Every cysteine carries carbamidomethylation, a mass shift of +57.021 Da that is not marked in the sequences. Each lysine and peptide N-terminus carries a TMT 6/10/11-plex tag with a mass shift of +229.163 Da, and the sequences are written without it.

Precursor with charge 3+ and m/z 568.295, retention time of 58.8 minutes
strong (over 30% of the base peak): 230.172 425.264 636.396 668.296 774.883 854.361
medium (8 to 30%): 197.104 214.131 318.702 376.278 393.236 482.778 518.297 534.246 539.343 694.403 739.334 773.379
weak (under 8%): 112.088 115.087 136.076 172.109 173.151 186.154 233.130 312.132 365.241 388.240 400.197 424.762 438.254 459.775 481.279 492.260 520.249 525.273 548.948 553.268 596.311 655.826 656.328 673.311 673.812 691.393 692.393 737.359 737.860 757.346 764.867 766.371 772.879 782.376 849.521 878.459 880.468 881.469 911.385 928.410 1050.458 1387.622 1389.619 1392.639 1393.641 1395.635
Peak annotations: {"y1+ +K": 376.278, "y2+ +Y": 539.343, "y3+ +P": 636.396, "y3++": 318.702, "y5+ +GR": 849.521, "y5++": 425.264, "y6++ +N(deam)": 482.778, "y7++ +A": 518.297, "y9++ +CD": 655.826, "b1+ +Y": 393.236, "b2+ +C": 553.268, "b3+ +D": 668.296, "b4+ +A": 739.334, "b5+ +N(deam)": 854.361, "b6+ +G": 911.385, "b7++ +R": 534.246, "y4-NH3++": 388.240, "b7-NH3+": 1050.458, "a1+": 365.241, "a2+": 525.273, "internal-GR": 214.131, "internal-AN(deam)GR": 400.197, "imm(R-NH3)": 112.088, "imm(Y)": 136.076, "tag ion": 230.172, "y9++ 13C": 656.328}
Call: YCDAN(deam)GRPYK (prob. 0.99)
Modifications: deamidation on N5 | Elemental formula: C69[13C]8H117N17[15N]2O22S | Calculated mass: 1701.8550 Da | Matched intensity: 67% | Taxon: Desulfitobacterium hafniense

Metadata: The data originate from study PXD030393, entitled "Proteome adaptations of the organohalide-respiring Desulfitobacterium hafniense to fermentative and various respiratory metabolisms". Species sampled: Desulfitobacterium hafniense DCB-2. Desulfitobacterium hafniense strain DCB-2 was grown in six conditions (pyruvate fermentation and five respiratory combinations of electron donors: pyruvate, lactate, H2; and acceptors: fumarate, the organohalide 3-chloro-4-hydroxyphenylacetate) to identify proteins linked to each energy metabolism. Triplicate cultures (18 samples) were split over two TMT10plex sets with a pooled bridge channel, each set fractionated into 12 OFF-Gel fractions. Experimental condition: strain: DCB-2; material: cells; extract: OFF-Gel peptide fraction; fraction: 02. Digestion of the proteins employed trypsin. Note that the data were acquired on Orbitrap Fusion Lumos with HCD fragmentation.